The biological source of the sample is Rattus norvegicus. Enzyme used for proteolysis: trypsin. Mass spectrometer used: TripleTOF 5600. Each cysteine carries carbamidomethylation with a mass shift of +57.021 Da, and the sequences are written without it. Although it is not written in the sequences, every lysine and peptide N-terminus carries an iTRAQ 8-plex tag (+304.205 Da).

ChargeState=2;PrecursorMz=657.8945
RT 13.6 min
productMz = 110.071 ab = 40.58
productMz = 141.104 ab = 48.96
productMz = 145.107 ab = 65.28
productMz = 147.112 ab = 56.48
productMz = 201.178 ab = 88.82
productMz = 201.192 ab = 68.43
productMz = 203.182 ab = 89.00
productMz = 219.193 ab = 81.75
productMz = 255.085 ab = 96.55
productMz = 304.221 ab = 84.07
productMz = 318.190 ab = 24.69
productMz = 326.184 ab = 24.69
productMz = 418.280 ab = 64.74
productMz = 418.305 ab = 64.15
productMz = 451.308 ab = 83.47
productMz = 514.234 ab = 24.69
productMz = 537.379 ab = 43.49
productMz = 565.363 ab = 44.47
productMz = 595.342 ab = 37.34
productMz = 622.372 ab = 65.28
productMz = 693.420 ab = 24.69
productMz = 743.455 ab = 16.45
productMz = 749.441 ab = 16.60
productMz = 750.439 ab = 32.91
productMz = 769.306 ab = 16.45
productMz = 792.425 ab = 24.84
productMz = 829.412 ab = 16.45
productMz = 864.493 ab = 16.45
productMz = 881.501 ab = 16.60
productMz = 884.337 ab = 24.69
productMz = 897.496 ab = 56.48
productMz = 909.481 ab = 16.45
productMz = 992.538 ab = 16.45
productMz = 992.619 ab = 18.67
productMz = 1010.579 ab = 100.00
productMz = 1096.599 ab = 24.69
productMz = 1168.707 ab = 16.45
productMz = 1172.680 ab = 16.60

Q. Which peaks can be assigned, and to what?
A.
451.308: y1 +K
622.372: y4 +GGG
897.496: y7 +FGA
565.363: b2 +LF
693.420: b4 +GA
750.439: b5 +G
864.493: b7 +GG
537.379: a2

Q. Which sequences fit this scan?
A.
  LFGAGGGK (prob. 99%)

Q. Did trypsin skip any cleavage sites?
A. None.